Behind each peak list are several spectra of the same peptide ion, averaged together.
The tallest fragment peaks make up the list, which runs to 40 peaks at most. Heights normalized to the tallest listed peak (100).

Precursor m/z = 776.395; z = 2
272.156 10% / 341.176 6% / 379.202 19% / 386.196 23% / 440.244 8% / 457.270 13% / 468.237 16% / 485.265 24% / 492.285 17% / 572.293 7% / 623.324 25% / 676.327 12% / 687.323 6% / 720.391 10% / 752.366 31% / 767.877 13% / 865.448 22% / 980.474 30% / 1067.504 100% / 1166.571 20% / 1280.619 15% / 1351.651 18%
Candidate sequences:
1. TVANVSDLEMLFGR: secure
Molecular formula: C67H110N18O22S; Share of listed intensity explained: 95%
What each peak is:
272.156 b3
379.202 y3
386.196 b4
457.270 a5
468.237 b5-NH3
485.265 b5
492.285 y4
572.293 b6
623.324 y5
676.327 y12^2
687.323 b7
752.366 y6
767.877 precursor-NH3^2
865.448 y7
980.474 y8
1067.504 y9
1166.571 y10
1280.619 y11
1351.651 y12

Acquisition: Sampled organism(s): Zea mays. The method of fragmentation was CID.